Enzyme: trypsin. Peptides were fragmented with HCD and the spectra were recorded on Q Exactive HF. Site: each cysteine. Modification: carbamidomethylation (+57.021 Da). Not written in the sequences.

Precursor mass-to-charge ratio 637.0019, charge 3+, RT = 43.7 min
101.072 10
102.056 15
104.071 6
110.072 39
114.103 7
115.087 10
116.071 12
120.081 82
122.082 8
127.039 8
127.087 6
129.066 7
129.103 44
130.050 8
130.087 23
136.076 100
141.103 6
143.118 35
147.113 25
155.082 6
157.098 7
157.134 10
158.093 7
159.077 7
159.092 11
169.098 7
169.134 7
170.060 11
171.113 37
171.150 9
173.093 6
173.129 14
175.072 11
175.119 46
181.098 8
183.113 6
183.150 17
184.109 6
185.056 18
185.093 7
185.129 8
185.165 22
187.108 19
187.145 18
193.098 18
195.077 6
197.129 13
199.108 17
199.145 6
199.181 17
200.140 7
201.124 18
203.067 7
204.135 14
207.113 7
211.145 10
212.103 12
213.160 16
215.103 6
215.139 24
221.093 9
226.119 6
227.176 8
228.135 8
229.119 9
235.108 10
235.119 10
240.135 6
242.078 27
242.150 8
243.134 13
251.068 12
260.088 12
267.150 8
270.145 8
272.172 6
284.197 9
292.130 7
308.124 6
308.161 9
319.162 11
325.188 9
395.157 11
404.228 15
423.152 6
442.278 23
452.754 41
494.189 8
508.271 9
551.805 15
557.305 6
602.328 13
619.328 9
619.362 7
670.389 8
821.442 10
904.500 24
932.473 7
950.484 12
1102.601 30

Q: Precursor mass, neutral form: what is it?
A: By the relation M = (m/z − 1.00728) × 3, M is 1907.984 Da.

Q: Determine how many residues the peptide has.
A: 18 amino acid residues.

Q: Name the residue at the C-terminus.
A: Residue: arginine (R).

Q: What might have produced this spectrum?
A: DSGYAVLTPTPHLDLGPR
P(correct): 0.99

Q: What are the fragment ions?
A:
  136.076 Y immonium
  175.119 y1+
  452.754 y8++
  110.072 H immonium
  1102.601 y10+
  242.078 b3-H2O+
  904.500 y8+
  442.278 y4+
  185.056 b2-H2O+
  551.805 y10++
  404.228 y7++
  602.328 y11++
  260.088 b3+
  175.072 a2+
  395.157 a4+
  284.197 int. AVL
  494.189 b5+
  670.389 y6+
  292.130 int. GYA
  203.067 b2+
  158.093 y1-NH3+
  423.152 b4+
  557.305 y5+
  308.124 int. SGY
  272.172 y2+

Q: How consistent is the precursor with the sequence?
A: The deviation from the calculated m/z of 636.9987 is +5.1 ppm.